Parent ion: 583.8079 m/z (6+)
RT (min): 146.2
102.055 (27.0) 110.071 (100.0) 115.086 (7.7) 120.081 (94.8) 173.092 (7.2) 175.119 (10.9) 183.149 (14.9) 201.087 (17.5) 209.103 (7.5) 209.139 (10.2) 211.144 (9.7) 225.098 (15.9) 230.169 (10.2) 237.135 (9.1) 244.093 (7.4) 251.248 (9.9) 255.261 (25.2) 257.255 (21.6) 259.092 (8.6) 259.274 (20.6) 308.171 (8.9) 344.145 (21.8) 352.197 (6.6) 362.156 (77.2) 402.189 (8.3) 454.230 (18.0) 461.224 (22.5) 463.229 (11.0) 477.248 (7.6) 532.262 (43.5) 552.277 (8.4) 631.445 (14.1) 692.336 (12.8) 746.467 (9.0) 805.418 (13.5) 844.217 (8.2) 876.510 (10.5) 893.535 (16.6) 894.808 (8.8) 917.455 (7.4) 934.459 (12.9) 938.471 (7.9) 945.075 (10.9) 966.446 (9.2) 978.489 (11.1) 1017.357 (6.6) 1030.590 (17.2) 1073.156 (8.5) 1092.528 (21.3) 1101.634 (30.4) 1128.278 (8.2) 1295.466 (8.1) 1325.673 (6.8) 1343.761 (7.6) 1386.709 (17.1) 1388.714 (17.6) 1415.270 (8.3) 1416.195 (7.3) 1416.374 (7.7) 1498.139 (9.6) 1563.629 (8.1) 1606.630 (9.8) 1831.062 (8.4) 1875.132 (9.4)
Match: SHHVAFSAELTHPIENIAAEEIAHFDK(+229.16)VR - probable, 90%
Mods: a TMT 6/10/11-plex tag on K27
Chemical formula: C154[13C]4H242N43[15N]O46
Theoretical neutral mass: 3496.8054 Da
Explained intensity: 65%
Backbone bonds with an ion: 12 of 28
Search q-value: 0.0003
Measured neutral mass: 3496.804 Da
Residues whose order the peaks leave open: S1-H2, F6-E9, L10-E20, E21-I22, K27-V28
Fragment matches:
- 102.055: immonium E
- 110.071: immonium H
- 120.081: immonium F
- 173.092: int. AE-CO
- 175.119: y1
- 183.149: int. PI-CO
- 201.087: int. AE
- 209.103: int. AH
- 209.139: int. HV-CO
- 211.144: int. PI
- 225.098: b2
- 230.169: tag ion
- 237.135: int. HV
- 244.093: int. EN
- 259.092: int. EE
- 308.171: int. HVA
- 344.145: b3-H2O
- 352.197: int. LTH
- 362.156: b3
- 454.230: int. PIEN
- 461.224: b4
- 477.248: int. HPIE
- 532.262: b5
- 631.445: y3
- 746.467: y4
- 876.510: y5-NH3
- 893.535: y5
- 966.446: b9
- 1030.590: y6
- 1101.634: y7
- 1343.761: y9

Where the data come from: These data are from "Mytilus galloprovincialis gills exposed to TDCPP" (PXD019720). Organism: Mytilus galloprovincialis. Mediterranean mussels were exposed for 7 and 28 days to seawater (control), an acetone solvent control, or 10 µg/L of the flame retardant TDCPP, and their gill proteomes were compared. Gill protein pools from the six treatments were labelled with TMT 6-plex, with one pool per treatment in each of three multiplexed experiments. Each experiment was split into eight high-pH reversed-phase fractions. Experimental condition: run type: fraction series; material: gills; mixed conditions: control, solvent control (acetone) and TDCPP 10 µg/L at 7 and 28 days; extract: high pH reversed-phase peptide fraction; fraction: fraction 4. Peptides were produced with trypsin as the protease. What were the spectra measured on? LTQ Orbitrap Elite.